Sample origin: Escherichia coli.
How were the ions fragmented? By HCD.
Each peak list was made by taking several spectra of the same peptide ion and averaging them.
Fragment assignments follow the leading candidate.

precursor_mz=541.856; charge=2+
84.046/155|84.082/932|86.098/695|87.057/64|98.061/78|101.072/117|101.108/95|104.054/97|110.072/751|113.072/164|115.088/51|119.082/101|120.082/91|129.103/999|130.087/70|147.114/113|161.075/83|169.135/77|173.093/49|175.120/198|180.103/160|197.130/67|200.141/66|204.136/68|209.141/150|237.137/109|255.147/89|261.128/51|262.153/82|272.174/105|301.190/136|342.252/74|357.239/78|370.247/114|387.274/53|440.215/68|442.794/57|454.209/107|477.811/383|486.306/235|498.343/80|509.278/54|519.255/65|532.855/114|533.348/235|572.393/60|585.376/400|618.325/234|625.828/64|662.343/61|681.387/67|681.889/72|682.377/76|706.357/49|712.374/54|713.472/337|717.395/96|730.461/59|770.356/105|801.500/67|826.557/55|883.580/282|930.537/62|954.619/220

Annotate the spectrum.
175.120 is y1 | 272.174 is y2 | 486.306 is y4 | 585.376 is y5 | 713.472 is y6 | 357.239 is y6 2+ | 826.557 is y7 | 883.580 is y8 | 954.619 is y9 | 477.811 is y9 2+ | 200.141 is b2 | 370.247 is b4 | 498.343 is b5 | 255.147 is y2-NH3 | 101.108 is a1 | 342.252 is a4 | 532.855 is p-H2O 2+ | 533.348 is p-NH3 2+ | 84.082 is imm(K-NH3) | 86.098 is imm(L/I)

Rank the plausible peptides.
- KAGLKVTLPR [99%]